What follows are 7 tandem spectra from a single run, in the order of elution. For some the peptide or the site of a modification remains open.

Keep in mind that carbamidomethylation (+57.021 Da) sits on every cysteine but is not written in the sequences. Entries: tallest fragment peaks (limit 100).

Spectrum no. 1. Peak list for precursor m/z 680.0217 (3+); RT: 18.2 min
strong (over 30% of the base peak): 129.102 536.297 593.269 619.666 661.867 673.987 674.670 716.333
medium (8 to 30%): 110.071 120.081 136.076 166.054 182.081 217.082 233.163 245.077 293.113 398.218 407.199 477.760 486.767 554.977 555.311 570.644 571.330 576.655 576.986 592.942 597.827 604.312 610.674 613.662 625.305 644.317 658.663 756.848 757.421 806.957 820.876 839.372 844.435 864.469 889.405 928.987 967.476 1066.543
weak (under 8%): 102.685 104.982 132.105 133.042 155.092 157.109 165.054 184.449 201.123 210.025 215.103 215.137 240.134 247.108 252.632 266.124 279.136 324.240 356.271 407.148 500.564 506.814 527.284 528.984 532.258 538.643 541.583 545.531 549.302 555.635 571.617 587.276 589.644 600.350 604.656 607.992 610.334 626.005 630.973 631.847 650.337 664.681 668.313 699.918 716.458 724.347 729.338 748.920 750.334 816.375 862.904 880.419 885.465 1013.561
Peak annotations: 182.081 is y1, 839.372 is y7, 967.476 is y8, 1066.543 is y9, 597.827 is y10^2+, 661.867 is y11^2+, 407.199 is b3, 252.632 is b4^2+, 716.333 is b6, 844.435 is b7, 486.767 is b8^2+, 536.297 is b9^2+, 600.350 is b10^2+, 699.918 is b12^2+, 757.421 is b13^2+, 806.957 is b14^2+, 864.469 is b15^2+, 928.987 is b16^2+, 293.113 is y2-18, 750.334 is y6-18, 477.760 is b8-18^2+, 748.920 is b13-17^2+, 136.076 is Imm-Y
Best hit: RSYPPDKKVKAKDVDEY, probability 0.99
Mass error: -4.8 ppm | Backbone bonds with an ion: 12 of 16 | Neutral mass: 2037.043 Da | Cleavage: one end was not made by the enzyme | Order taken from the database: R1-Y3, P5-D6, A11-K12

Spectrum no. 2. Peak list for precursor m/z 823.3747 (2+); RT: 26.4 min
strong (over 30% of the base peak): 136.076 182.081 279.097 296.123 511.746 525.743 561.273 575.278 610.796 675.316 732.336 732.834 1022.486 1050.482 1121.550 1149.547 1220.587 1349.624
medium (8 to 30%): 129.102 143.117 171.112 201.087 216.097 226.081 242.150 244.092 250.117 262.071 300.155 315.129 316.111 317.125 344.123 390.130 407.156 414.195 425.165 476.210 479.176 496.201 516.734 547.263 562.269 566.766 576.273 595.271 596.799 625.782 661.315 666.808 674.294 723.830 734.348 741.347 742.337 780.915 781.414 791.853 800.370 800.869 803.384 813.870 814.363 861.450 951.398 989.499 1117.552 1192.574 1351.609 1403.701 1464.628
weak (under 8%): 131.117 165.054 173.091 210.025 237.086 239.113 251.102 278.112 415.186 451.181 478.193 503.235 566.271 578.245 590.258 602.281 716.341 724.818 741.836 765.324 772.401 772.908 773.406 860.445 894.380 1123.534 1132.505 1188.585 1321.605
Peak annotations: 182.081 is y1, 296.123 is y2, 425.165 is y3, 496.201 is y4, 595.271 is y5, 476.210 is b8^2+, 1050.482 is b9, 525.743 is b9^2+, 1149.547 is b10, 575.278 is b10^2+, 1220.587 is b11, 610.796 is b11^2+, 1349.624 is b12, 675.316 is b12^2+, 732.336 is b13^2+, 278.112 is y2-18, 279.097 is y2-17, 407.156 is y3-18, 478.193 is y4-18, 479.176 is y4-17, 578.245 is y5-17, 516.734 is b9-18^2+, 566.271 is b10-18^2+, 566.766 is b10-17^2+, 602.281 is b11-17^2+, 666.808 is b12-17^2+, 723.830 is b13-17^2+, 1022.486 is a9, 1121.550 is a10, 813.870 is precursor-18^2+, 814.363 is precursor-17^2+, 143.117 is VA-28 internal, 171.112 is VA internal, 173.091 is AE-28 internal, 201.087 is AE internal, 216.097 is EN-28 internal, 226.081 is EN-18 internal, 244.092 is EN internal, 300.155 is VAE internal, 315.129 is AEN internal, 317.125 is CGV internal, 414.195 is VAEN internal, 136.076 is Imm-Y, 732.834 is b13^2+ isotope
Best hit: KTRCTSCGVVAENY via the M+1 peak, probability 0.99
Backbone bonds with an ion: 6 of 13 | Neutral mass: 1644.735 Da (M+1 peak) | Order taken from the database: K1-G8

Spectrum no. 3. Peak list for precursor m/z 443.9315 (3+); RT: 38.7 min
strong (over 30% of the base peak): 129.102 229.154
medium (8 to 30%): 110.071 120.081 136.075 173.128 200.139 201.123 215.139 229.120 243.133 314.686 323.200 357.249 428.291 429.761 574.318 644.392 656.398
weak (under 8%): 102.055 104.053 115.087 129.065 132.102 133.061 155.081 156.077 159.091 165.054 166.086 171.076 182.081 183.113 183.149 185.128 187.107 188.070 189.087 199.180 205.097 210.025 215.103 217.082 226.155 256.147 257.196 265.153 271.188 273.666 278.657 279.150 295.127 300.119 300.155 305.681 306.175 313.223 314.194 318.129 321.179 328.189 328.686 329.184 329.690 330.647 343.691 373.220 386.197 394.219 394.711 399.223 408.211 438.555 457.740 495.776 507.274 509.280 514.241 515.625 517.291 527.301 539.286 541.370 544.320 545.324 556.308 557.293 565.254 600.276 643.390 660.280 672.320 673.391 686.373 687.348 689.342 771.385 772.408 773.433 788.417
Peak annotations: 132.102 is y1, 229.154 is y2, 357.249 is y3, 428.291 is y4, 541.370 is y5, 271.188 is y5^2+, 656.398 is y6, 257.196 is b2, 129.102 is b2^2+, 574.318 is b5, 673.391 is b6, 788.417 is b7, 394.711 is b7^2+, 556.308 is b5-18, 557.293 is b5-17, 278.657 is b5-18^2+, 279.150 is b5-17^2+, 328.189 is b6-18^2+, 328.686 is b6-17^2+, 771.385 is b7-17, 386.197 is b7-17^2+, 171.076 is TS-18 internal, 185.128 is LA internal, 187.107 is VD-28 internal, 189.087 is TS internal, 200.139 is AK internal, 201.123 is EV-28 internal, 215.103 is VD internal, 217.082 is SE internal, 226.155 is KP internal, 229.120 is EV internal, 300.119 is TSE-18 internal, 300.155 is DLA internal, 313.223 is LAK internal, 318.129 is TSE internal, 399.223 is VDLA internal, 102.055 is Imm-E, 329.184 is b6-17^2+ isotope
Best hit: KKTSEVDLAKPL via the M+1 peak, probability 0.99
Backbone bonds with an ion: 8 of 11 | Neutral mass: 1328.773 Da (M+1 peak) | Order taken from the database: T3-E5

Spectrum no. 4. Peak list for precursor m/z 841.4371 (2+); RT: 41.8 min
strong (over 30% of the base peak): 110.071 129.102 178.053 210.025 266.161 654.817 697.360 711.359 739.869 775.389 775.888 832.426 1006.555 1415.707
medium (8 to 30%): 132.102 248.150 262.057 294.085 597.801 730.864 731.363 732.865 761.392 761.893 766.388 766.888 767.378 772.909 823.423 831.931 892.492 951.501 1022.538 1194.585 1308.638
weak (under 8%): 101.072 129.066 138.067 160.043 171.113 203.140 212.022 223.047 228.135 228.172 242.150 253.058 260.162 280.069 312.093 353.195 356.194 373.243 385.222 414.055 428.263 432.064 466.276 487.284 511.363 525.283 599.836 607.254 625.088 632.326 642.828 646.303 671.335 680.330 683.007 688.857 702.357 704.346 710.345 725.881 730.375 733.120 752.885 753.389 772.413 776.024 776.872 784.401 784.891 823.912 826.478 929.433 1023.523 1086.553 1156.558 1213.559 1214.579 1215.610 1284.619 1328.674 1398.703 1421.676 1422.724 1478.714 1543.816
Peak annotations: 132.102 is y1, 203.140 is y2, 260.162 is y3, 373.243 is y4, 487.284 is y5, 730.375 is y8, 1086.553 is y11, 1215.610 is y12, 1328.674 is y13, 1415.707 is y14, 1543.816 is y15, 772.413 is y15^2+, 266.161 is b2, 353.195 is b3, 466.276 is b4, 951.501 is b8, 1022.538 is b9, 1194.585 is b11, 597.801 is b11^2+, 1308.638 is b12, 654.817 is b12^2+, 711.359 is b13^2+, 1478.714 is b14, 739.869 is b14^2+, 775.389 is b15^2+, 242.150 is y3-18, 1398.703 is y14-17, 248.150 is b2-18, 646.303 is b12-17^2+, 702.357 is b13-18^2+, 730.864 is b14-18^2+, 731.363 is b14-17^2+, 766.388 is b15-18^2+, 766.888 is b15-17^2+, 831.931 is precursor-18^2+, 832.426 is precursor-17^2+, 101.072 is AG-28 internal, 129.066 is AG internal, 171.113 is LG internal, 228.135 is NL internal, 356.194 is NLGA internal, 110.071 is Imm-H, 772.909 is y15^2+ isotope, 775.888 is b15^2+ isotope
Best hit: HKSLERAEAGDNLGAL via the M+1 peak, probability 0.99
Backbone bonds with an ion: 12 of 15 | Neutral mass: 1680.860 Da (M+1 peak) | Order taken from the database: R6-E8, G10-D11

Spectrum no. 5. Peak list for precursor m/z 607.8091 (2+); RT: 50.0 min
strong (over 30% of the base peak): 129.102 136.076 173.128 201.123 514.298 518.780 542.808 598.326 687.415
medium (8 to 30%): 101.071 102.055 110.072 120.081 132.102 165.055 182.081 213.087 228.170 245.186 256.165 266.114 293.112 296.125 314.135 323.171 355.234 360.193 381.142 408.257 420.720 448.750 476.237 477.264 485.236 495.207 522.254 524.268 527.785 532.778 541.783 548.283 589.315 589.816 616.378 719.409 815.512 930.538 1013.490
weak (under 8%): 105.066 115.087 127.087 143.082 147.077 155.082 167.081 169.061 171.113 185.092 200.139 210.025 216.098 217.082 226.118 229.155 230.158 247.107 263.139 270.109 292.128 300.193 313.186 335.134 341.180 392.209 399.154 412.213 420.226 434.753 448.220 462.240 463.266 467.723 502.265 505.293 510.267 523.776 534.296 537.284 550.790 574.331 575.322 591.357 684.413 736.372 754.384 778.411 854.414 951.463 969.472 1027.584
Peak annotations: 182.081 is y1, 495.207 is y4, 1013.490 is y8, 201.123 is b2, 300.193 is b3, 591.357 is b5, 719.409 is b6, 293.112 is y2-18, 173.128 is a2, 101.071 is Imm-Q, 102.055 is Imm-E, 136.076 is Imm-Y
Best hit: SIVKYQPSEY via the M+1 peak, probability 0.70; alternatively none of these, probability 0.30
Neutral mass: 1213.604 Da (M+1 peak)

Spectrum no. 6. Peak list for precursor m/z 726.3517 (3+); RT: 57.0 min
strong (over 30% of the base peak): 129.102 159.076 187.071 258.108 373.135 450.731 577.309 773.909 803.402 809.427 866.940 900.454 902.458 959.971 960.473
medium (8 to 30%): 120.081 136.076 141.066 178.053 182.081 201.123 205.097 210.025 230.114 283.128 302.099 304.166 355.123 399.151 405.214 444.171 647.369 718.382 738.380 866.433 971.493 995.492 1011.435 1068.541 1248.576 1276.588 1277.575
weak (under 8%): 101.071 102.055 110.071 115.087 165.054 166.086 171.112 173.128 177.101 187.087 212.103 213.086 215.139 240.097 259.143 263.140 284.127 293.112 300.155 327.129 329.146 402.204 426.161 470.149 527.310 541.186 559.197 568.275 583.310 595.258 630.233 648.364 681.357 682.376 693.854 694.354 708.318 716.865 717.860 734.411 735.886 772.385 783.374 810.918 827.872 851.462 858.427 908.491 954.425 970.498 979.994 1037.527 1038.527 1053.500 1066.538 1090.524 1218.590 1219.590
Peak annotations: 166.086 is y1, 577.309 is y5, 803.402 is y7, 402.204 is y7^2+, 900.454 is y8, 450.731 is y8^2+, 971.493 is y9, 1068.541 is y10, 773.909 is y15^2+, 809.427 is y16^2+, 866.940 is y17^2+, 902.458 is y18^2+, 959.971 is y19^2+, 995.492 is y20^2+, 187.071 is b2, 258.108 is b3, 373.135 is b4, 444.171 is b5, 559.197 is b6, 630.233 is b7, 954.425 is b10, 1276.588 is b14, 716.865 is y14-17^2+, 858.427 is y17-17^2+, 240.097 is b3-18, 355.123 is b4-18, 426.161 is b5-18, 541.186 is b6-18, 159.076 is a2, 230.114 is a3, 302.099 is DAD internal, 102.055 is Imm-E, 120.081 is Imm-F, 960.473 is y19^2+ isotope
Best hit: ADADADAPARGPPAPPEPRSAF via the M+1 peak, probability 0.99
Backbone bonds with an ion: 13 of 21 | Neutral mass: 2176.033 Da (M+1 peak) | Order taken from the database: A1-D2, P8-R10, G11-P12, P16-E17, P18-A21

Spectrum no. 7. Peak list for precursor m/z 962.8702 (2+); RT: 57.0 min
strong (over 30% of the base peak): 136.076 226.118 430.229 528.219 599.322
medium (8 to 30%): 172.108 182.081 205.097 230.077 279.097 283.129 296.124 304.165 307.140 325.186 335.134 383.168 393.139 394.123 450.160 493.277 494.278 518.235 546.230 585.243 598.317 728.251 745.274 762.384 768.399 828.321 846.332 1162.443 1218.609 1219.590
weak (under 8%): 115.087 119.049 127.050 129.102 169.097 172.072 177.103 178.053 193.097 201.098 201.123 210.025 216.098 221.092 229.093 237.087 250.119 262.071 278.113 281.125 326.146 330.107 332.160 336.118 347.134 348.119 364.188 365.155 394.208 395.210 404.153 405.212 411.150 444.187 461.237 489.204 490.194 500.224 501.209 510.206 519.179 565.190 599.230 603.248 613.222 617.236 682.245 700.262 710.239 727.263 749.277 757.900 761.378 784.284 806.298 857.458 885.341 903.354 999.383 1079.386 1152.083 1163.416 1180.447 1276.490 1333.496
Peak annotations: 182.081 is y1, 296.124 is y2, 411.150 is y3, 745.274 is y7, 1079.386 is y11, 172.072 is b3, 229.093 is b4, 326.146 is b5, 383.168 is b6, 546.230 is b7, 603.248 is b8, 846.332 is b10, 903.354 is b11, 1180.447 is b14, 278.113 is y2-18, 279.097 is y2-17, 393.139 is y3-18, 394.123 is y3-17, 613.222 is y5-18, 727.263 is y7-18, 728.251 is y7-17, 365.155 is b6-18, 528.219 is b7-18, 585.243 is b8-18, 700.262 is b9-18, 828.321 is b10-18, 885.341 is b11-18, 999.383 is b13-18, 1162.443 is b14-18, 1163.416 is b14-17, 1276.490 is b16-18, 1333.496 is b17-18, 201.098 is a4, 518.235 is a7, 193.097 is GY-28 internal, 221.092 is GY internal, 230.077 is DN internal, 335.134 is GGGY internal, 336.118 is YGN(deam) internal, 450.160 is GYDN internal, 490.194 is PGYGN(deam) internal, 136.076 is Imm-Y
Best hit: GGGGPGYGN(deam)QGGGYGGGYDNY, probability 0.80; alternatively GGGGPGYGNQ(deam)GGGYGGGYDNY, probability 0.20
These differ only in where the modification sits.
Neutral mass: 1923.726 Da

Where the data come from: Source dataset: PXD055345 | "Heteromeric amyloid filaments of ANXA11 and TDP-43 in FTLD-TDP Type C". The sample is from Homo sapiens. Conditions of this sample: material: prefrontal cortex, sarkosyl-insoluble filament extract; clinical group: FTLD-TDP type C; extract: sarkosyl-insoluble, chymotrypsin digest; fraction: 2. Peptides were generated by digestion with chymotrypsin. MS2 spectra: HCD, acquired on Q Exactive Plus.